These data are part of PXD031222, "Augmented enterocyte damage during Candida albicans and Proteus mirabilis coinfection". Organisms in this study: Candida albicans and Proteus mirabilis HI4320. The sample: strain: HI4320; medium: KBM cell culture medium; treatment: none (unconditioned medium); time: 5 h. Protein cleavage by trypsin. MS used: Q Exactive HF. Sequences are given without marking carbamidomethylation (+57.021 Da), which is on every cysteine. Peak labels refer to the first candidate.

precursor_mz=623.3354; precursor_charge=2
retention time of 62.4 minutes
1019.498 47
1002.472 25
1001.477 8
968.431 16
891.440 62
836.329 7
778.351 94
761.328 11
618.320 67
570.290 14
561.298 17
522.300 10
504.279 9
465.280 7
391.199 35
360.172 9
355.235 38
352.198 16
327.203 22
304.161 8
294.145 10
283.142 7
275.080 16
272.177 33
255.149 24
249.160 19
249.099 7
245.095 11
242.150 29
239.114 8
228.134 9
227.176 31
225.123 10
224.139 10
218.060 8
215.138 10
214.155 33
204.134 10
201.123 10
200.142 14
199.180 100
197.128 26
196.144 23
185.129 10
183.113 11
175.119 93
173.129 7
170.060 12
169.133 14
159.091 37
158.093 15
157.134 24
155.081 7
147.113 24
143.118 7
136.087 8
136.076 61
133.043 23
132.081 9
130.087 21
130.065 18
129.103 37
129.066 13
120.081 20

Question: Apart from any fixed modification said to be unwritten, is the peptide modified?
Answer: Modifications to report: none.

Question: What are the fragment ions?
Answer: 175.12 y1 +R; 391.20 y3 +TD; 504.28 y4 +L; 561.30 y5 +G; 618.32 y6 +G; 778.35 y7 +C; 891.44 y8 +I; 1019.50 y9 +Q; 227.18 b2 +II; 355.24 b3 +Q; 158.09 y1-17; 761.33 y7-17; 1001.48 y9-18; 1002.47 y9-17; 199.18 a2; 197.13 int. LT-18; 214.16 int. IQ-28; 215.14 int. LT; 218.06 int. CG; 228.13 int. GGL; 242.15 int. IQ; 275.08 int. CGG; 133.04 immonium C(cam)

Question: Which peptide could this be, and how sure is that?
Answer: IIQICGGLTDR
ID confidence: 99%

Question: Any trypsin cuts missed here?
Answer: Missed cleavages: none.

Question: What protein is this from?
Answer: Elongation factor 4 (lepA, B4F049, Proteus mirabilis), residues 24 to 34.

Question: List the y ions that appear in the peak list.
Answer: y1, y3, y4, y5, y6, y7, y8 and y9.